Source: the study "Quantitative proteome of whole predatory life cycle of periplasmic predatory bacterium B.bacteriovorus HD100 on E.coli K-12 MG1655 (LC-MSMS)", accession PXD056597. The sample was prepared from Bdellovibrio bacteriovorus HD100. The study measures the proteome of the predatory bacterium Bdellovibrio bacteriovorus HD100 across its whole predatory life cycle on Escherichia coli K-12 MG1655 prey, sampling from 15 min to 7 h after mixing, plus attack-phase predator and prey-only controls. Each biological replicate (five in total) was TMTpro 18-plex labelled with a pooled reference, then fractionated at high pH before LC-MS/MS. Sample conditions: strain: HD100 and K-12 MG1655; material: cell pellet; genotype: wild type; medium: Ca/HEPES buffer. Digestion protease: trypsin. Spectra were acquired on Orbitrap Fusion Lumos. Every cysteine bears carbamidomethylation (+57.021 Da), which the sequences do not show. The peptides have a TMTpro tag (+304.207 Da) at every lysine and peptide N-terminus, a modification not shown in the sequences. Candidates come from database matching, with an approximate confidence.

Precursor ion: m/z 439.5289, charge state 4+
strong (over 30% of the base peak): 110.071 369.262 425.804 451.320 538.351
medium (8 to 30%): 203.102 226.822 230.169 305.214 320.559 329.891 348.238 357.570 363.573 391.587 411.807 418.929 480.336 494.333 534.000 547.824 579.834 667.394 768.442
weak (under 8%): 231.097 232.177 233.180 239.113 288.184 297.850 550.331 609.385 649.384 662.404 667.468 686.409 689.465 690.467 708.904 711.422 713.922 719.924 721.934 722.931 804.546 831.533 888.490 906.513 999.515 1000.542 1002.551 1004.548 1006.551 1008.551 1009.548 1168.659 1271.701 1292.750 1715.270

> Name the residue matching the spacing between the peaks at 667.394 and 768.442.
The interval measures 101.048 and matches threonine (T), residue mass 101.048.

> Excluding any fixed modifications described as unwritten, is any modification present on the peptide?
No, there is none to report.

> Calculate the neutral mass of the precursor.
The expression (m/z − 1.00728) × 4 evaluates to 1754.086 Da.

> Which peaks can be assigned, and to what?
425.804 -> b2++, 538.351 -> y2+, 369.262 -> b1++, 110.071 -> Imm-H, 451.320 -> y1+, 667.394 -> y3+, 494.333 -> b3++, 305.214 -> cleaved tag, 768.442 -> y4+, 329.891 -> b3+++, 363.573 -> b4+++, 203.102 -> int TE-CO, 231.097 -> int TE, 649.384 -> y3-H2O+, 239.113 -> int HT

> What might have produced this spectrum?
KIHTESK 0.99

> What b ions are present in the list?
b1, b2, b3 and b4.

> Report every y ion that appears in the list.
y1, y2, y3 and y4.

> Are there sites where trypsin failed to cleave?
Cleavage was missed after K1, for a total of 1.

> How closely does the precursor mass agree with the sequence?
Taking 439.5291 as the calculated m/z, the error equals -0.4 ppm.